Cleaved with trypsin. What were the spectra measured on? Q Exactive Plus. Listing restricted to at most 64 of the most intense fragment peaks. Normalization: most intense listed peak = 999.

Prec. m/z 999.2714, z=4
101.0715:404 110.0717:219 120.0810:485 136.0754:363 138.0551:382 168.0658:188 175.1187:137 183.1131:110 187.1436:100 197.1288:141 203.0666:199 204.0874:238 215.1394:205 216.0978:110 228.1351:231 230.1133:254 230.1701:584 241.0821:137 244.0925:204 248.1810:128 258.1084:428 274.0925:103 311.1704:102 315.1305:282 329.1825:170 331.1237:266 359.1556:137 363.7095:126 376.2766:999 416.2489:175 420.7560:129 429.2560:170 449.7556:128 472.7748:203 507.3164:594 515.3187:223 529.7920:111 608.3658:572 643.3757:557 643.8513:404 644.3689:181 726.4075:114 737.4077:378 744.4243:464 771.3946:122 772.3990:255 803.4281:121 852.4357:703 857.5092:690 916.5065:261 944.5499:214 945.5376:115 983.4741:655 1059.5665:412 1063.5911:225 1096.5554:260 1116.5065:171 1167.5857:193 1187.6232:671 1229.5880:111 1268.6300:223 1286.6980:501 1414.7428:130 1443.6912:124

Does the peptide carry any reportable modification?
Yes, modified as follows: a TMT 6/10/11-plex tag on the N-terminus and a TMT 6/10/11-plex tag on K31.

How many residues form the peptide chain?
Number of residues: 31.

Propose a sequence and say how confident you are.
(+229.16)-WVQTLSDQVQEGVLNTQVTQELTALMDETMK(+229.16), 99%

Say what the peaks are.
376.2766: y(1)
852.4357: y(5)
857.5092: b(5)
1187.6232: b(8)
983.4741: y(6)
507.3164: y(2)
230.1701: whole tag
608.3658: y(3)
643.3757: b(3)
1286.6980: b(9)
744.4243: b(4)
258.1084: internal QE
1059.5665: b(7)
101.0715: Q immonium
737.4077: y(4)
315.1305: internal QEG
331.1237: internal SDQ
1096.5554: y(7)
230.1133: internal QT
228.1351: internal VQ
515.3187: b(2)
1268.6300: y(9)
944.5499: b(6)
215.1394: internal TL
244.0925: internal DQ
203.0666: internal SD
1167.5857: y(8)
416.2489: b(1)
329.1825: internal VQT
197.1288: internal TL-H2O
359.1556: internal TQE
1414.7428: b(10)
726.4075: b(4)-H2O
216.0978: internal NT
311.1704: internal VQT-H2O
187.1436: internal TL-CO

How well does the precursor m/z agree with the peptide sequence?
m/z (calc) = 999.2693; error = +2.1 ppm.

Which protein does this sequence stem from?
Apolipoprotein E (APOE, P18649), residues 63 to 93; the same sequence is also encoded elsewhere (other genes: 1).